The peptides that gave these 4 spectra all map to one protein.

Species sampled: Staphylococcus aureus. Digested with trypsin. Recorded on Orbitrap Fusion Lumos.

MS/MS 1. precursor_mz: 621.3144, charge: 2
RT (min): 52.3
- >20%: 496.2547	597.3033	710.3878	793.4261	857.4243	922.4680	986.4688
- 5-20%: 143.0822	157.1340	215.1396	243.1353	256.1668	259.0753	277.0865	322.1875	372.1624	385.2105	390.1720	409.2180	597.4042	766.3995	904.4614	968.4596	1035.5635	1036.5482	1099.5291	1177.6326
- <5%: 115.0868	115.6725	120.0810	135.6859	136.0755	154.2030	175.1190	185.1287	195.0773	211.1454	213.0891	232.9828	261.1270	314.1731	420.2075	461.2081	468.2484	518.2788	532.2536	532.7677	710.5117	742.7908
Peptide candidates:
* AAIEM[Oxidation]LTSSFR	near certain, 99%
Marked peaks: 115.0868 = a2, 120.0810 = Imm-F, 143.0822 = b2, 157.1340 = internal AI-CO, 175.1190 = y1, 185.1287 = internal AI, 215.1396 = internal LT, 243.1353 = internal IE, 256.1668 = b3, 259.0753 = internal EM[Oxidation]-H2O, 261.1270 = internal M[Oxidation]L, 277.0865 = internal EM[Oxidation], 314.1731 = internal AIE, 322.1875 = y2, 372.1624 = internal IEM[Oxidation]-H2O, 385.2105 = b4, 390.1720 = internal IEM[Oxidation], 409.2180 = y3, 420.2075 = y7-H2O²⁺, 461.2081 = internal AIEM[Oxidation], 468.2484 = b5-CH4SO, 496.2547 = y4, 597.3033 = y5, 710.3878 = y6, 793.4261 = y7-CH4SO, 857.4243 = y7, 922.4680 = y8-CH4SO, 968.4596 = y8-H2O, 986.4688 = y8

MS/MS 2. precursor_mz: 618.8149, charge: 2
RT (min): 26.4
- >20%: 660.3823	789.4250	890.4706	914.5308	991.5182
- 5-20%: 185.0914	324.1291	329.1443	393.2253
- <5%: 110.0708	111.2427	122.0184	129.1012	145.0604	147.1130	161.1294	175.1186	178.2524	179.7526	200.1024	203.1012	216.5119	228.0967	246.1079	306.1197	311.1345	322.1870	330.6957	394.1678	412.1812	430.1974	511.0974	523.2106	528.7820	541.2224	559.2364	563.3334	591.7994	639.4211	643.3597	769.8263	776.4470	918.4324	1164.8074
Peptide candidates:
* SGTTTEPAVAFR	near certain, 99%
Marked peaks: 145.0604 = b2, 175.1186 = y1, 185.0914 = internal TT-H2O, 203.1012 = internal TT, 228.0967 = b3-H2O, 246.1079 = b3, 322.1870 = y2, 329.1443 = b4-H2O, 330.6957 = y6²⁺, 393.2253 = y3, 430.1974 = b5-H2O, 559.2364 = b6-H2O, 563.3334 = y5, 643.3597 = y6-NH3, 660.3823 = y6, 789.4250 = y7, 890.4706 = y8, 991.5182 = y9

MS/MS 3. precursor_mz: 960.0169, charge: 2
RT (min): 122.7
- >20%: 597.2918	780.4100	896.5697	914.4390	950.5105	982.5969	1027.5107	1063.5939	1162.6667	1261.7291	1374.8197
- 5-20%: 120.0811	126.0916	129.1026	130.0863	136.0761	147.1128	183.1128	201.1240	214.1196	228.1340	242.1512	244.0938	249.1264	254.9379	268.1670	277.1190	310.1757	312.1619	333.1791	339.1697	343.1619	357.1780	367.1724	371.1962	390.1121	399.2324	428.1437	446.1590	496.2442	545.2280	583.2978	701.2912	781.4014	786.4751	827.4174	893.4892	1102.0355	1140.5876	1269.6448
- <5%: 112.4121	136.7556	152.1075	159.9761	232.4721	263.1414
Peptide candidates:
* ENSDVLVVIGIGGSYLGAR	near certain, 99%
Marked peaks: 136.0761 = Imm-Y, 228.1340 = internal GIG, 242.1512 = internal LGA, 244.0938 = b2, 399.2324 = y4-NH3, 428.1437 = b4-H2O, 446.1590 = b4, 545.2280 = b5, 780.4100 = y8, 893.4892 = y9, 950.5105 = y10, 1063.5939 = y11, 1162.6667 = y12, 1261.7291 = y13, 1374.8197 = y14

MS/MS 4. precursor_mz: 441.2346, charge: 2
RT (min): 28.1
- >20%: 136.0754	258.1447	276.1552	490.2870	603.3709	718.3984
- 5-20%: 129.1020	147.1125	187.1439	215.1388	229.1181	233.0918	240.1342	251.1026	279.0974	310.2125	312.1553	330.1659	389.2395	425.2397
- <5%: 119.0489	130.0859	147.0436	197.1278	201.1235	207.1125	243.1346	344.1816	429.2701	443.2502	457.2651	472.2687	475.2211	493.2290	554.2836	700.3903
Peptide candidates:
* YDITIEK	near certain, 99%
Marked peaks: 129.1020 = y1-H2O, 130.0859 = y1-NH3, 136.0754 = Imm-Y, 147.1125 = y1, 187.1439 = internal IT-CO, 197.1278 = internal IT-H2O, 201.1235 = internal DI-CO, 215.1388 = internal IT, 229.1181 = internal DI, 243.1346 = internal IE, 251.1026 = a2, 258.1447 = y2-H2O, 276.1552 = y2, 279.0974 = b2, 312.1553 = internal DIT-H2O, 330.1659 = internal DIT, 344.1816 = internal TIE, 389.2395 = y3, 443.2502 = internal DITI, 457.2651 = internal ITIE, 475.2211 = b4-H2O, 490.2870 = y4, 493.2290 = b4, 603.3709 = y5, 700.3903 = y6-H2O, 718.3984 = y6

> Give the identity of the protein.
Glucose-6-phosphate isomerase (pgi, P64194).

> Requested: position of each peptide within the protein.
ENSDVLVVIGIGGSYLGAR (71-89), AAIEMLTSSFR (90-100), SGTTTEPAVAFR (140-151), YDITIEK (331-337).

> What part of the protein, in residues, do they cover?
Coverage: 49 of 443 residues, 11%.